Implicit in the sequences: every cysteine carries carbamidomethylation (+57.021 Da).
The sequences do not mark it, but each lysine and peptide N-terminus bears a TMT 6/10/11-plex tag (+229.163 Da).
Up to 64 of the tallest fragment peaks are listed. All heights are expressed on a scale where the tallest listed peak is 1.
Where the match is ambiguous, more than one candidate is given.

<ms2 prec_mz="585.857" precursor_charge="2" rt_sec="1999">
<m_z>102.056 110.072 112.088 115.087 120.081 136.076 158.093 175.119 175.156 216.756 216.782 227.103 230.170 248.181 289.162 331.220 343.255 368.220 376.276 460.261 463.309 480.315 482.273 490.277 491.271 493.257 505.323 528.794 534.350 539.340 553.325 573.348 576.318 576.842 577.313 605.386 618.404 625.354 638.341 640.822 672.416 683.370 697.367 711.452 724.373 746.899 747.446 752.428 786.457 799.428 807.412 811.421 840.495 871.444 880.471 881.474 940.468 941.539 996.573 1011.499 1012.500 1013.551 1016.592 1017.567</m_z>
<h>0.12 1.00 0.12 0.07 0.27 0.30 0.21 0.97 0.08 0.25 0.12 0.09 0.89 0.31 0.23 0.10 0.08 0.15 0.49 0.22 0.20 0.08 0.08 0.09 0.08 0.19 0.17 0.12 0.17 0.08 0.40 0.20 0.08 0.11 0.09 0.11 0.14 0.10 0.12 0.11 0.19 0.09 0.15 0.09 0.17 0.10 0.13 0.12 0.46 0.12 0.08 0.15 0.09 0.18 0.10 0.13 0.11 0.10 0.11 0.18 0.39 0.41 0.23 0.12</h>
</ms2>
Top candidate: TEIVNPLR (almost certain)
PTMs: only the fixed ones | Formula: C49[13C]4H92N13[15N]O15 | Explained intensity: 29% | Backbone bonds with an ion: 6 of 7 | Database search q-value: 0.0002 | Source protein: Ubiquitin carboxyl-terminal hydrolase CYLD (Cyld, Q66H62) | Location: 639-646 | Species: Rattus norvegicus | Measured neutral mass: 1169.699 Da
Identified fragments:
175.119 → y1
230.170 → tag ion
786.457 → b5
460.261 → b2
158.093 → y1-NH3
573.348 → b3
672.416 → b4
112.088 → imm R-NH3
102.056 → imm E
331.220 → b1
840.495 → y7
711.452 → y6
482.273 → y4-NH3

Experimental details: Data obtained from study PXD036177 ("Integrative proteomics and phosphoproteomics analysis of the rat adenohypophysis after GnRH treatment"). The biological material was derived from Rattus norvegicus. Conditions of this sample: material: adenohypophysis; multiplexed conditions: negative control and GnRH (gonadorelin) treated. Digestion was done with trypsin. MS2 spectra: HCD, acquired on Q Exactive HF.